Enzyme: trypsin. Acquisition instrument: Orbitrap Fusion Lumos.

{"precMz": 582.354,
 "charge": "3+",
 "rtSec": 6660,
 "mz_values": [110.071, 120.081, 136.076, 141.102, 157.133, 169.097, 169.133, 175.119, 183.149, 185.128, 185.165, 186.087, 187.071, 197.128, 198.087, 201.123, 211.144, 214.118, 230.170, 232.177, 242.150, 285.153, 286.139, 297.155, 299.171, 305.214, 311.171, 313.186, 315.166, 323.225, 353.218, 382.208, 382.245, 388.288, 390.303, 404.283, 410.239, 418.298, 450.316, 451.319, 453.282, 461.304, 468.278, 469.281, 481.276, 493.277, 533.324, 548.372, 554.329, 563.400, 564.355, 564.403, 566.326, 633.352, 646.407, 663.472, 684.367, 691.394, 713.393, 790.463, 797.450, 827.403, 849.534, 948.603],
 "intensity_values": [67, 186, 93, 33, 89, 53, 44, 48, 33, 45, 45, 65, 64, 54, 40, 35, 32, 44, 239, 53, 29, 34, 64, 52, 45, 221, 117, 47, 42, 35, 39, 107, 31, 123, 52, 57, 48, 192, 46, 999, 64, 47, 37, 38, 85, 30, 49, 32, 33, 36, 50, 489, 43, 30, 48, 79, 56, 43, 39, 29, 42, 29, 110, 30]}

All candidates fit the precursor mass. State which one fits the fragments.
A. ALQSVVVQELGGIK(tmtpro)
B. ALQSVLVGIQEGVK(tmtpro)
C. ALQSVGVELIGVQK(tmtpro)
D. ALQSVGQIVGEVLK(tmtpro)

D

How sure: 0.99
Identified fragments:
y1	451.319
y2	564.403
tag ion	305.214
y5	849.534
b4-H2O	382.208
a2	157.133
b5-H2O	481.276
y3	663.472
internal GQ	186.087
internal VGE	286.139
internal GE	187.071
b7	684.367
internal QSV-H2O	297.155
b3	313.186
b2	185.128
internal GQI	299.171
b8	797.450
internal QSV	315.166
internal VGQ	285.153
y6	948.603
internal LQ	242.150